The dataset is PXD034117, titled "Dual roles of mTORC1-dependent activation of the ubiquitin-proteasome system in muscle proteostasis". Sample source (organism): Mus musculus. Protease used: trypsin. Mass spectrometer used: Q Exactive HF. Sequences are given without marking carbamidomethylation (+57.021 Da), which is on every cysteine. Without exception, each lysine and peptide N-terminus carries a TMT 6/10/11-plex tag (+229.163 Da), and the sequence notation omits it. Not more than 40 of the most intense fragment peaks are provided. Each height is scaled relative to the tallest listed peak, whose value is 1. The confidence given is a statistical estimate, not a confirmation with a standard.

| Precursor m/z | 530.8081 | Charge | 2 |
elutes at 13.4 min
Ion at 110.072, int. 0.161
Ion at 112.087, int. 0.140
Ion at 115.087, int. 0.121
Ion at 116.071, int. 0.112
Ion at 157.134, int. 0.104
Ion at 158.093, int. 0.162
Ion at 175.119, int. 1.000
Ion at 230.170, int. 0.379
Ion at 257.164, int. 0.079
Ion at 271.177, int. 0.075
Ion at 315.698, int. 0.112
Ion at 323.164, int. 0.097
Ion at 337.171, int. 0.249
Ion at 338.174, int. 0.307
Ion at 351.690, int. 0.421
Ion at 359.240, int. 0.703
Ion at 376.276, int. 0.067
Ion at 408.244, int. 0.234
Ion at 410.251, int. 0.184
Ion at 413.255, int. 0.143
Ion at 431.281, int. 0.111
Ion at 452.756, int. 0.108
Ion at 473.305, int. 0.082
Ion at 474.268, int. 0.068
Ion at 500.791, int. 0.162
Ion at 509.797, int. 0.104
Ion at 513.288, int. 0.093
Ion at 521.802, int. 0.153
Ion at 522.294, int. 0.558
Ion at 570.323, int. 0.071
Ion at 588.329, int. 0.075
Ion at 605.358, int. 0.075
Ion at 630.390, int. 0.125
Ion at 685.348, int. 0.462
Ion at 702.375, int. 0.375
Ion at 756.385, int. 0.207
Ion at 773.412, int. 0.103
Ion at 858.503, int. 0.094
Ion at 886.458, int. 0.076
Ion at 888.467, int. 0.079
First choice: SRNDAIR
Chance of being right: 50%
Not ruled out: SRNDALR (prob. 50%)
Peak labels (best match): {"112.087": "imm(R-NH3)", "158.093": "y1-NH3", "175.119": "y1", "230.170": "whole tag", "271.177": "y2-NH3", "351.690": "b4++", "359.240": "y3", "473.305": "b2", "474.268": "y4", "521.802": "precursor-H2O++", "522.294": "precursor-NH3++", "570.323": "b3-NH3", "685.348": "b4-NH3", "702.375": "b4", "756.385": "b5-NH3", "773.412": "b5"}